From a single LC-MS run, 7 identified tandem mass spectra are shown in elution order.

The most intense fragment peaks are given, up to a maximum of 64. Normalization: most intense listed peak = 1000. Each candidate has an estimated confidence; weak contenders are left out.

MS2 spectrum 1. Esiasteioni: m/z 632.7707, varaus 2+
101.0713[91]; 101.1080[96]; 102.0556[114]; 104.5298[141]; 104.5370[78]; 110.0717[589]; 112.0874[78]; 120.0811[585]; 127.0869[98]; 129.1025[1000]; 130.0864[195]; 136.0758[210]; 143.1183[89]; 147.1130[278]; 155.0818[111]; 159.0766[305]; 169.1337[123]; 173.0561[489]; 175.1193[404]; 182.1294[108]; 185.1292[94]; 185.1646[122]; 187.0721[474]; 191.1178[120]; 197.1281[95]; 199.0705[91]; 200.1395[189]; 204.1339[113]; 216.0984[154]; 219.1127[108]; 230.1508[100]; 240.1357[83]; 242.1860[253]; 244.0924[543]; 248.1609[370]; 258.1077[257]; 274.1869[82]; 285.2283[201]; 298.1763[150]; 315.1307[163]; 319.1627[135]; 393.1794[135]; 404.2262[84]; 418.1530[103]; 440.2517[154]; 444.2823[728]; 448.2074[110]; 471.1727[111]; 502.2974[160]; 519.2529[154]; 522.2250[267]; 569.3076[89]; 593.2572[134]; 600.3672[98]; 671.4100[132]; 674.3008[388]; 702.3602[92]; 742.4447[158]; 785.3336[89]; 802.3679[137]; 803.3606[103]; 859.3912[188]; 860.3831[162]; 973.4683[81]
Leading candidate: DGAAFEPEEDGK
Confidence: 99%
Other candidates: none found
Theoretical neutral mass: 1263.5255 Da
Matched intensity: 35%
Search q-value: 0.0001
Protein match: Aconitate hydratase B (acnB, A0A0H3LKS2)
Assignments:
101.11	imm K
102.06	imm E
120.08	imm F
129.10	y1-H2O
130.09	y1-NH3
147.11	y1
173.06	b2
204.13	y2
216.10	a3
244.09	b3
315.13	b4
319.16	y3
448.21	y4
471.17	internal PEED
674.30	y6
785.33	y7-H2O

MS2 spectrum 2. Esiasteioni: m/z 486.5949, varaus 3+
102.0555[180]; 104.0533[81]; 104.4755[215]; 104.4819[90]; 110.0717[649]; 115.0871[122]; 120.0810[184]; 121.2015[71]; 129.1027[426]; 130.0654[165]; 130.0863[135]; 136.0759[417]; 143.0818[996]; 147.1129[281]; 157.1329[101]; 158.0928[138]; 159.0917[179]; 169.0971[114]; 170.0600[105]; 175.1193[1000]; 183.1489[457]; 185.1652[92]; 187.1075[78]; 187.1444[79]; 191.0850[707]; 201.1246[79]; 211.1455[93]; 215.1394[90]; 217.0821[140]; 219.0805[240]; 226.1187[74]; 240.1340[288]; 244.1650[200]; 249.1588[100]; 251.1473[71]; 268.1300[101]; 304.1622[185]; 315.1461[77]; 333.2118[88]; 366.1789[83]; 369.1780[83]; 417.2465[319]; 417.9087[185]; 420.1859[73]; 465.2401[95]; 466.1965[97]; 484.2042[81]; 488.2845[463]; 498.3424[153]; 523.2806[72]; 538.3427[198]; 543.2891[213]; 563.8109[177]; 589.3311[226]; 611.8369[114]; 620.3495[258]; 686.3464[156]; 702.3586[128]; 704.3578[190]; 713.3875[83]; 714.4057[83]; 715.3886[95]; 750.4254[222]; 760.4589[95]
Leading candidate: SMLYGRPDLLHR
Confidence: 90%
Other candidates: none found
Theoretical neutral mass: 1456.7609 Da
Matched intensity: 33%
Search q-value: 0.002
Protein match: Uroporphyrinogen decarboxylase (hemE, Q7WEN2)
Assignments:
104.05	imm M
110.07	imm H
136.08	imm Y
158.09	y1-NH3
175.12	y1
191.09	a2
219.08	b2
538.34	y4
563.81	y9 2+
611.84	y10-NH3 2+
620.35	y10 2+
750.43	y6

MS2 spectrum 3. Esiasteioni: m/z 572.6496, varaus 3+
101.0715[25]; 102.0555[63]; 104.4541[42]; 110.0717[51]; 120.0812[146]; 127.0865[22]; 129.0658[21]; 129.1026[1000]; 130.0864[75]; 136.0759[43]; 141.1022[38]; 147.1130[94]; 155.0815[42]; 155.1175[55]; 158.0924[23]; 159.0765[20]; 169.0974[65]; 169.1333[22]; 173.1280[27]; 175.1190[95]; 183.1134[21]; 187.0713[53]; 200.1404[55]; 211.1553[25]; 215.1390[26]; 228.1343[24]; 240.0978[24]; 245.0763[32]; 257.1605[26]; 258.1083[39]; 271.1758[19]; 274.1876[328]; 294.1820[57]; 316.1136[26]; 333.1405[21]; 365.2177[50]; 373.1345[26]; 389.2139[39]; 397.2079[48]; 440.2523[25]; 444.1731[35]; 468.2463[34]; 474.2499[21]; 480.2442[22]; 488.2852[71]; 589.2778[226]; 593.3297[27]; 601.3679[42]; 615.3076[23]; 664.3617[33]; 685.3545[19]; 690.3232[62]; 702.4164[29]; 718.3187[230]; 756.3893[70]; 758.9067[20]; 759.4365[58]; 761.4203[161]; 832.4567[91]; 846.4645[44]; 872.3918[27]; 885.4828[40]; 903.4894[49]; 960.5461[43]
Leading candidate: AKADEQLKAPALDAFK
Confidence: 99%
Other candidates: none found
Theoretical neutral mass: 1714.9254 Da
Matched intensity: 51%
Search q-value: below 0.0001
Protein match: Pyruvate dehydrogenase E1 component (aceE, A0ABR4RFW5)
Assignments:
101.07	imm Q
102.06	imm E
120.08	imm F
127.09	b3-H2O 2+
129.10	y1-H2O
130.09	y1-NH3
147.11	y1
183.11	y3 2+
200.14	b2
271.18	b3
294.18	y2
316.11	internal ADE
365.22	y3
373.13	internal DEQ
397.21	internal PALD
444.17	internal ADEQ
468.25	internal PALDA
480.24	y4
593.33	y5
664.36	y6
756.39	b7
758.91	y14 2+
761.42	y7
832.46	y8
960.55	y9
Likely also present: RVSMDEPGSGTLVDVR, 3+, precursor 573.29. Ions: y1 175.12, y2 274.19, y3 389.21, b4 474.25, y4 488.29, b5 589.28, y5 601.37, y6 702.42, b6 718.32, y7 759.44, y8 846.46, b8 872.39, y9 903.49

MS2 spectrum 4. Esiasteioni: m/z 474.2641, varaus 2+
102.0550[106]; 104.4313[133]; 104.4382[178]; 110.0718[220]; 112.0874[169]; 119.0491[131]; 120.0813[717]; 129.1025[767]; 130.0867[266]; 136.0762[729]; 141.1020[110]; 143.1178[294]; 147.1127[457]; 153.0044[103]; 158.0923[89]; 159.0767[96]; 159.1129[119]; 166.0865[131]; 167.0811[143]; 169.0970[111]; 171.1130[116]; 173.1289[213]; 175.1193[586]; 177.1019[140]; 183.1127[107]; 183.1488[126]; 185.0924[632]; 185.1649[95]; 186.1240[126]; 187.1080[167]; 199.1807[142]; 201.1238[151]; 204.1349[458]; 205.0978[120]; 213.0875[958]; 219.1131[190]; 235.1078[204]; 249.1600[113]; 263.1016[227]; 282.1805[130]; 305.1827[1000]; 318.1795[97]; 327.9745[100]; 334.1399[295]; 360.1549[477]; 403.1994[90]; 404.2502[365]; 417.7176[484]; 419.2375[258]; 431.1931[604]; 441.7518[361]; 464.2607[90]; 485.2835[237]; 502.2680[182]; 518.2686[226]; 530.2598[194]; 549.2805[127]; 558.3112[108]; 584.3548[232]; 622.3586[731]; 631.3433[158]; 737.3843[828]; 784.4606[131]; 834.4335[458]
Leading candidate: IPDFAVTGK
Confidence: 99%
Other candidates: none found
Theoretical neutral mass: 946.5124 Da
Matched intensity: 48%
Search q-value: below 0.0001
Protein match: Thymidylate synthase (thyA, Q7WP13)
Assignments:
120.08	imm F
129.10	y1-H2O
130.09	y1-NH3
147.11	y1
183.15	a2
186.12	y2-H2O
187.11	y2-NH3
204.13	y2
305.18	y3
318.18	internal FAV
334.14	internal DFA
360.15	internal PDF
404.25	y4
417.72	y8 2+
431.19	internal PDFA
530.26	internal PDFAV
622.36	y6
737.38	y7
834.43	y8

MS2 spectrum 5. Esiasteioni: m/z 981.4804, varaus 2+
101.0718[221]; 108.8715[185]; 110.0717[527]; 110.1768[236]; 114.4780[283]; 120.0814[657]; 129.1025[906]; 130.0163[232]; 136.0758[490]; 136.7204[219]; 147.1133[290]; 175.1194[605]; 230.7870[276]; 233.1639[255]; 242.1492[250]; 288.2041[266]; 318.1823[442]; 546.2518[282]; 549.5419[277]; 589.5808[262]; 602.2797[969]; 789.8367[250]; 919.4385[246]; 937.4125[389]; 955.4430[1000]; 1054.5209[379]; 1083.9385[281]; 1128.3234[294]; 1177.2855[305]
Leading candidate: FLGM[Oxidation]STGVVVPQQPNDEK
Confidence: 90%
Other candidates: none found
Theoretical neutral mass: 1960.9564 Da
Matched intensity: 45%
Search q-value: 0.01
Protein match: Protein translocase subunit SecA (secA, Q7WFT1)
Assignments:
101.07	imm Q
120.08	imm F
129.10	y1-H2O
147.11	y1
233.16	a2
318.18	b3
602.28	y5
955.44	y8
1054.52	y9

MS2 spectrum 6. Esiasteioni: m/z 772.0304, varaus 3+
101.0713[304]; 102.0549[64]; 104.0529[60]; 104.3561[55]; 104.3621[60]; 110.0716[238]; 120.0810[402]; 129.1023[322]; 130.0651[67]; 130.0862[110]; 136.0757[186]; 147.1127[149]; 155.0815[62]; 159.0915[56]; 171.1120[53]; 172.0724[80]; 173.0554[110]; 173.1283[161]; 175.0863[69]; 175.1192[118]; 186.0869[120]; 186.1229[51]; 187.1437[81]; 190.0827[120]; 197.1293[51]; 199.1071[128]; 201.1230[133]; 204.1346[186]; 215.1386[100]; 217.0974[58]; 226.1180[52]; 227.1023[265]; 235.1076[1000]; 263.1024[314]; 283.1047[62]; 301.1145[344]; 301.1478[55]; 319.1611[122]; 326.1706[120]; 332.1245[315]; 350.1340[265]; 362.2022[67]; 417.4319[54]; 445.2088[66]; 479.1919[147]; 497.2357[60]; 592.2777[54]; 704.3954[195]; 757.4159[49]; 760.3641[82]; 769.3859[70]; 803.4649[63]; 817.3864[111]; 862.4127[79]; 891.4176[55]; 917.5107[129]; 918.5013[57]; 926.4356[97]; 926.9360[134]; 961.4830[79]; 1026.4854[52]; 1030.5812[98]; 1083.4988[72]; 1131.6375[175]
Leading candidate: DFSLASELRPDEHGPALC[Carbamidomethyl]DGK
Confidence: 99%
Other candidates: none found
Theoretical neutral mass: 2313.0696 Da
Matched intensity: 54%
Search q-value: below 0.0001
Protein match: TRAP transporter solute receptor, TAXI family (L490_3055, A0ABR4RBG6)
Assignments:
102.05	imm E
110.07	imm H
120.08	imm F
129.10	y1-H2O
130.09	y1-NH3
147.11	y1
155.08	internal GP
173.13	internal SL-CO
186.12	y2-H2O
201.12	internal SL
204.13	y2
226.12	internal GPA
235.11	a2
263.10	b2
301.15	y3-H2O
319.16	y3
332.12	b3-H2O
350.13	b3
445.21	b4-H2O
479.19	y4
592.28	y5
760.36	y7
817.39	y8
926.44	y17 2+
926.94	y17 2+ 13C
1026.49	y19 2+
Likely also present: DGQITLNVGTLATNK, 2+, precursor 772.92. Ions: b2 173.06, b3 301.11, y3 362.20, y7 704.40, y8 803.46, y9 917.51, y11 1131.64

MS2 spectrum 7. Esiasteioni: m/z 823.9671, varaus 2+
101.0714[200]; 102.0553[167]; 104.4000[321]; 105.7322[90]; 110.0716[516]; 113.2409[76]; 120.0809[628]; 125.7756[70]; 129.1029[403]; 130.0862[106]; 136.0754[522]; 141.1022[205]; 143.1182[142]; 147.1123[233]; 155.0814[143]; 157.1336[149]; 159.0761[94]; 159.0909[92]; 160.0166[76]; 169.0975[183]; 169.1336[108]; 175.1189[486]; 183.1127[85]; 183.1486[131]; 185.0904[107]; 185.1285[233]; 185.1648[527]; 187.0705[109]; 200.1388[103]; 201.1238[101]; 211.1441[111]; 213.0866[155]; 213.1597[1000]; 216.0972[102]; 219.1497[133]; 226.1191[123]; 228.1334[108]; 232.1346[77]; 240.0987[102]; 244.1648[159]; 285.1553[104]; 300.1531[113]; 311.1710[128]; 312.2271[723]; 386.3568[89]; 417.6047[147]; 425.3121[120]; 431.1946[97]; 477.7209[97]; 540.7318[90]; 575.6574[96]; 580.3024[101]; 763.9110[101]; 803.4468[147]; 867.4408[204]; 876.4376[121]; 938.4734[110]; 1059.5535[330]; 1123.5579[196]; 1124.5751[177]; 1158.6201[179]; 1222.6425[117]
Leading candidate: LVVIVGQAPIM[Oxidation]TAYR
Confidence: 99%
Other candidates: none found
Theoretical neutral mass: 1645.9225 Da
Matched intensity: 39%
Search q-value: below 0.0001
Protein match: Protein-L-isoaspartate O-methyltransferase (L490_4284, A0ABR4RJD0)
Assignments:
101.07	imm Q
136.08	imm Y
175.12	y1
185.16	a2
213.16	b2
285.16	internal VGQ
312.23	b3
425.31	b4
867.44	y7
938.47	y8
1059.55	y10-CH4SO
1123.56	y10
1158.62	y11-CH4SO

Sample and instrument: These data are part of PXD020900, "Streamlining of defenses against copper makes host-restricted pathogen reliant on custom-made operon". The sample was prepared from Bordetella bronchiseptica. The sample: material: cells; medium: Stainer-Scholte medium. Proteolysis was carried out with trypsin. Run on Q Exactive.